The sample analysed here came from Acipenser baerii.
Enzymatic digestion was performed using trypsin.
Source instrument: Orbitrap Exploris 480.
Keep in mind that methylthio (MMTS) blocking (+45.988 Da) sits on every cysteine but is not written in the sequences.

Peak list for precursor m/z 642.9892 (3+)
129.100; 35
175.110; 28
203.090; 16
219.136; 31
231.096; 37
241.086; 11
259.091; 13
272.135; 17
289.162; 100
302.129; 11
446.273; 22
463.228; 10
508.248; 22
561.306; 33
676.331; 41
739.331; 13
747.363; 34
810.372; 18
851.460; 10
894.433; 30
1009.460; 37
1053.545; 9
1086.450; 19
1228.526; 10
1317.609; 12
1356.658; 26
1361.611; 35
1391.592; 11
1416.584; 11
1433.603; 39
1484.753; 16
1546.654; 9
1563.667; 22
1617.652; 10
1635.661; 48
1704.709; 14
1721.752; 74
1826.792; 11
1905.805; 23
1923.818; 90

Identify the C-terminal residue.
Arginine, i.e. R.

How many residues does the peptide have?
Peptide length = 17 residues.

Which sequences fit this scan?
1. EEALKPLHDFAN[+0.9840]DAISR, probability 99%

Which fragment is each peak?
446.27 -> y4, 561.31 -> y5, 676.33 -> y6, 747.36 -> y7, 894.43 -> y8, 1009.46 -> y9, 1356.66 -> y12, 1484.75 -> y13, 259.09 -> b2, 241.09 -> b2-18, 231.10 -> a2, 463.23 -> PLHD internal

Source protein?
Vitellogenin (W6I1T1, Acipenser ruthenus), residues 237 to 253; it is shared, with other genes numbering 2.

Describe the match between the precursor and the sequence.
Expected m/z 642.9900; deviation -1.3 ppm.

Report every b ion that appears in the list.
b2.

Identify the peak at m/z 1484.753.
mz=1484.753; ion=y13; description=the last 13 residues (KPLHDFANDAISR), charge 1+